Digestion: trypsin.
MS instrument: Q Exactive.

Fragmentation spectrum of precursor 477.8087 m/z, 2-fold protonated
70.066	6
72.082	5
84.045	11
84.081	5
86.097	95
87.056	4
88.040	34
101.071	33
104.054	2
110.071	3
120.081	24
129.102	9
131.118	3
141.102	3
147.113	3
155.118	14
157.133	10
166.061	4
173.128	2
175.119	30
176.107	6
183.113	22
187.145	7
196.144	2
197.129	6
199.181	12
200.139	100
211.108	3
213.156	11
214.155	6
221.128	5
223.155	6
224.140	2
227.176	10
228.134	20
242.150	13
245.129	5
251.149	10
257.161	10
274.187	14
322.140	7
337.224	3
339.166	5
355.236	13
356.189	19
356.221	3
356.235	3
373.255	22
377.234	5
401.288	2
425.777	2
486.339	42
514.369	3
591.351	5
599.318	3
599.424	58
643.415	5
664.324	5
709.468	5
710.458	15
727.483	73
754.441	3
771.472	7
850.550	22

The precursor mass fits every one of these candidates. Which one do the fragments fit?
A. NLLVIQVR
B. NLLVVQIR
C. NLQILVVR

NLQILVVR, listed as C. Ion matches (b and y): 4 for A, 3 for B and 8 for C.

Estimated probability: 99%
Fragment assignments: 175.119 (y1); 274.187 (y2); 373.255 (y3); 486.339 (y4); 599.424 (y5); 727.483 (y6); 228.134 (b2); 356.189 (b3); 257.161 (y2-NH3); 710.458 (y6-NH3); 211.108 (b2-NH3); 339.166 (b3-NH3); 87.056 (a1); 200.139 (a2); 199.181 (int(IL-CO)); 214.155 (int(LQ-CO)); 227.176 (int(IL)); 242.150 (int(LQ)); 355.236 (int(LQI)); 72.082 (imm(V)); 84.045 (imm(Q-NH3)); 86.097 (imm(L/I)); 101.071 (imm(Q))